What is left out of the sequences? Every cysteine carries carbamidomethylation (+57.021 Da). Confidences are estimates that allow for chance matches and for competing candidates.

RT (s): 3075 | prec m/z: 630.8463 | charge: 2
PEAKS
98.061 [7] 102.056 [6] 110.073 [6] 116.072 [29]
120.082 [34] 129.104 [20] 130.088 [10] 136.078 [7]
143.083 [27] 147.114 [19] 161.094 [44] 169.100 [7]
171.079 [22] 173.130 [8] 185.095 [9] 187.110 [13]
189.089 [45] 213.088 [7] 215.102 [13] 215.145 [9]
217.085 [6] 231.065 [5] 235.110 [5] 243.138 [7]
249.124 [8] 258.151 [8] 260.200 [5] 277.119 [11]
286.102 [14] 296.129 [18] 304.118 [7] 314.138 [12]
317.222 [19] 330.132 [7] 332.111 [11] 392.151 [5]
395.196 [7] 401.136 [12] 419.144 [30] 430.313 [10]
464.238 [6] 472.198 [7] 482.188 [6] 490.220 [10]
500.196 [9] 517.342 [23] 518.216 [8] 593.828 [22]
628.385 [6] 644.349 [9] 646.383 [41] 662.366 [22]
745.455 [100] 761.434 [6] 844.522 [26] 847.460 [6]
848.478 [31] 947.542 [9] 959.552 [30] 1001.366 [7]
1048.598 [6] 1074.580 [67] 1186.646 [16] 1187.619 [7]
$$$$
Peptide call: DPTVSALLTSEK
How sure: 90%
Alternative assignments: none
Modifications: none
Formula: C54H93N13O21
Matched intensity: 17%
Bond coverage: 6 of 11
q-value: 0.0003
Taxon: Homo sapiens
Precursor neutral mass: 1259.678 Da
Termini: one end was not made by the enzyme
Stretches of unproven order: D1-P2, A6-L8, T9-E11
Fragment matches:
- 102.06: imm E
- 129.10: y1-H2O
- 130.09: y1-NH3
- 147.11: y1
- 185.10: a2
- 213.09: b2
- 258.15: y2-H2O
- 296.13: b3-H2O
- 314.14: b3
- 395.20: b4-H2O
- 464.24: y4
- 761.43: y7
- 848.48: y8
- 947.54: y9
- 1048.60: y10

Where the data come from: Species sampled: Homo sapiens. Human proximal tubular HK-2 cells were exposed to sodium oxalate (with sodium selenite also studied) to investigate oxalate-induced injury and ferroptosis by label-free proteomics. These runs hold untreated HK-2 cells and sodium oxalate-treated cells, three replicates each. Sample details: strain: HK-2; material: cells; treatment: sodium oxalate. The protein sample was treated with trypsin for digestion. Measured on Q Exactive (HCD).